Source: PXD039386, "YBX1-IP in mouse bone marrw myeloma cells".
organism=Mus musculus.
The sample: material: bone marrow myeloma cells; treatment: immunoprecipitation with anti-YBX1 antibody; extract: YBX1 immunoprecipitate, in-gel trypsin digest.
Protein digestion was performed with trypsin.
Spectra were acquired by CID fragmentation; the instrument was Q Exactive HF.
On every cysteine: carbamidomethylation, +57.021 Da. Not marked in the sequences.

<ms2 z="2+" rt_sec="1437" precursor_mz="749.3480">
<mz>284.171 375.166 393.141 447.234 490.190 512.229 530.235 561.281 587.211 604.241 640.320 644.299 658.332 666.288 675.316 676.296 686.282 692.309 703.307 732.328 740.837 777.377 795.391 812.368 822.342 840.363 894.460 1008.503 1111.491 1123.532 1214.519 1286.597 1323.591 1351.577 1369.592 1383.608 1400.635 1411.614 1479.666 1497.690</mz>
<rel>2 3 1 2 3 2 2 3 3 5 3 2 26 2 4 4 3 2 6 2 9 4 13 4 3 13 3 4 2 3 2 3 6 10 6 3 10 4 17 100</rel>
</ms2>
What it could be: {"PNYDNVHPNYHK": "secure"}
Chemical formula: C67H92N20O20; Calculated mass: 1496.6797 Da; Matched intensity: 84%; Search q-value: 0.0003; Source protein: Eukaryotic translation initiation factor 3 subunit L (Eif3l, Q8QZY1); Neutral mass: 1496.681 Da; Cleavage: one end was not made by the enzyme; Residues whose order the peaks leave open: none
Interpreted peaks: 284.171 = y2 | 375.166 = b3 | 393.141 = internal NYD | 447.234 = y3 | 490.190 = b4 | 512.229 = internal HPNY | 561.281 = y4 | 587.211 = b5-NH3 | 604.241 = b5 | 658.332 = y5 | 676.296 = b11++ | 686.282 = b6-NH3 | 692.309 = y11-NH3++ | 703.307 = b6 | 740.837 = p-NH3++ | 795.391 = y6 | 812.368 = a7 | 822.342 = b7-H2O | 840.363 = b7 | 894.460 = y7 | 1008.503 = y8 | 1123.532 = y9 | 1214.519 = b10 | 1286.597 = y10 | 1323.591 = a11 | 1351.577 = b11 | 1383.608 = y11-NH3 | 1400.635 = y11 | 1497.690 = p